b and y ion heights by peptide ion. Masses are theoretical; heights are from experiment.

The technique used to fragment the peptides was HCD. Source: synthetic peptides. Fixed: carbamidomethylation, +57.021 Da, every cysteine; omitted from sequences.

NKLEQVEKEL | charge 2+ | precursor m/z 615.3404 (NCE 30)
* [132.102] 10.0 [y1]
* [261.145] 13.0 [y2]
* [307.169] 1.0 [b5^2+]
* [356.229] 47.0 [b3]
* [389.239] 44.0 [y3]
* [421.224] 1.0 [b7^2+]
* [485.272] 31.0 [b4]
* [494.271] 2.0 [y8^2+]
* [518.282] 27.0 [y4]
* [549.793] 100.0 [b9^2+]
* [558.319] 25.0 [y9^2+]
* [613.330] 15.0 [b5]
* [617.350] 14.0 [y5]
* [712.399] 27.0 [b6]
* [745.409] 17.0 [y6]
* [841.441] 43.0 [b7]
* [874.452] 45.0 [y7]
* [969.536] 33.0 [b8]
* [987.536] 62.0 [y8]
* [1098.579] 4.0 [b9]

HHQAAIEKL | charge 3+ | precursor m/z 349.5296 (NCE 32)
* [132.102] 12.0 [y1]
* [138.066] 9.0 [b2^2+]
* [202.095] 37.0 [b3^2+]
* [237.614] 27.0 [b4^2+]
* [251.665] 1.0 [y4^2+]
* [260.197] 32.0 [y2]
* [273.133] 6.0 [b5^2+]
* [275.125] 100.0 [b2]
* [389.239] 13.0 [y3]
* [403.184] 22.0 [b3]
* [474.221] 18.0 [b4]
* [502.324] 5.0 [y4]
* [545.258] 23.0 [b5]
* [573.361] 4.0 [y5]
* [658.342] 4.0 [b6]

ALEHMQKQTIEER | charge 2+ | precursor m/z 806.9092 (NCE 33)
* [175.119] 22.0 [y1]
* [185.128] 11.0 [b2]
* [304.162] 36.0 [y2]
* [433.204] 13.0 [y3]
* [451.230] 40.0 [b4]
* [546.288] 3.0 [y4]
* [581.798] 9.0 [y9^2+]
* [582.270] 24.0 [b5]
* [647.336] 20.0 [y5]
* [650.327] 100.0 [y10^2+]
* [710.329] 15.0 [b6]
* [714.849] 30.0 [y11^2+]
* [771.391] 14.0 [y12^2+]
* [775.394] 27.0 [y6]
* [838.424] 6.0 [b7]
* [903.489] 41.0 [y7]
* [966.483] 4.0 [b8]
* [1031.548] 64.0 [y8]
* [1067.530] 3.0 [b9]
* [1162.589] 63.0 [y9]
* [1180.614] 3.0 [b10]
* [1299.647] 14.0 [y10]
* [1309.657] 9.0 [b11]
* [1428.690] 6.0 [y11]
* [1438.699] 5.0 [b12]

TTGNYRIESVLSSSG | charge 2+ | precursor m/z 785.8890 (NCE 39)
* [163.071] 100.0 [y2]
* [203.103] 33.0 [b2]
* [250.103] 22.0 [y3]
* [337.135] 8.0 [y4]
* [374.167] 6.0 [b4]
* [450.219] 4.0 [y5]
* [468.233] 6.0 [b8^2+]
* [511.749] 5.0 [b9^2+]
* [537.230] 5.0 [b5]
* [693.331] 35.0 [b6]
* [806.416] 7.0 [b7]
* [935.458] 54.0 [b8]
* [1022.490] 100.0 [b9]
* [1121.559] 91.0 [b10]
* [1234.643] 28.0 [b11]
* [1321.675] 7.0 [b12]
* [1368.675] 10.0 [y13]

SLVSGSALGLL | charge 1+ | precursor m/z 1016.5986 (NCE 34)
* [132.102] 4.0 [y1]
* [201.123] 100.0 [b2]
* [245.186] 14.0 [y2]
* [300.192] 53.0 [b3]
* [302.207] 8.0 [y3]
* [387.224] 22.0 [b4]
* [415.292] 8.0 [y4]
* [444.245] 14.0 [b5]
* [486.329] 2.0 [y5]
* [531.277] 19.0 [b6]
* [602.314] 33.0 [b7]
* [715.398] 9.0 [b8]
* [772.420] 13.0 [b9]
* [885.504] 2.0 [b10]

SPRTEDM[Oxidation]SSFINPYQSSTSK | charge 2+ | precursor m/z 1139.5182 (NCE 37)
* [147.113] 19.4 [y1]
* [234.145] 53.1 [y2]
* [335.193] 30.6 [y3]
* [341.193] 9.2 [b3]
* [422.225] 36.7 [y4]
* [442.241] 11.2 [b4]
* [509.257] 63.3 [y5]
* [571.283] 15.3 [b5]
* [637.315] 33.7 [y6]
* [686.310] 94.9 [b6]
* [800.378] 11.2 [y7]
* [897.431] 100.0 [y8]
* [1007.410] 12.2 [b9]
* [1011.474] 27.5 [y9]
* [1154.478] 31.6 [b10]
* [1267.562] 32.6 [b11]
* [1381.605] 51.0 [b12]

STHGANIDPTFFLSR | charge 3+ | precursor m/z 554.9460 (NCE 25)
* [175.119] 2.0 [y1]
* [261.655] 2.0 [y4^2+]
* [262.151] 7.0 [y2]
* [284.627] 2.0 [b6^2+]
* [326.146] 6.0 [b3]
* [335.190] 6.0 [y5^2+]
* [341.169] 9.0 [b7^2+]
* [375.235] 17.0 [y3]
* [383.167] 2.0 [b4]
* [398.683] 52.0 [b8^2+]
* [434.240] 100.0 [y7^2+]
* [447.209] 6.0 [b9^2+]
* [454.204] 6.0 [b5]
* [491.753] 6.0 [y8^2+]
* [497.733] 9.0 [b10^2+]
* [522.303] 43.0 [y4]
* [568.247] 32.0 [b6]
* [571.267] 2.0 [b11^2+]
* [644.801] 2.0 [b12^2+]
* [669.372] 49.0 [y5]
* [681.331] 26.0 [b7]
* [770.420] 20.0 [y6]
* [796.358] 75.0 [b8]
* [867.472] 85.0 [y7]
* [982.499] 6.0 [y8]
* [994.459] 6.0 [b10]
* [1141.527] 2.0 [b11]

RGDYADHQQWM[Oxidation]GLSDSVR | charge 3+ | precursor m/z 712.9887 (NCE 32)
* [175.119] 26.4 [y1]
* [274.187] 5.7 [y2]
* [329.157] 20.8 [b3]
* [361.219] 39.6 [y3]
* [408.175] 41.5 [b7^2+]
* [472.204] 100.0 [b8^2+]
* [476.246] 7.6 [y4]
* [492.220] 3.8 [b4]
* [536.234] 100.0 [b9^2+]
* [563.278] 34.0 [y5]
* [629.273] 26.4 [b10^2+]
* [661.812] 3.8 [y11^2+]
* [676.362] 13.2 [y6]
* [678.284] 83.0 [b6]
* [702.791] 17.0 [b11^2+]
* [730.341] 5.7 [y12^2+]
* [731.302] 9.4 [b12^2+]
* [733.384] 79.2 [y7]
* [787.854] 3.8 [y13^2+]
* [815.343] 56.6 [b7]
* [880.419] 34.0 [y8]
* [943.402] 20.8 [b8]
* [1066.499] 34.0 [y9]
* [1071.460] 9.4 [b9]
* [1194.557] 15.1 [y10]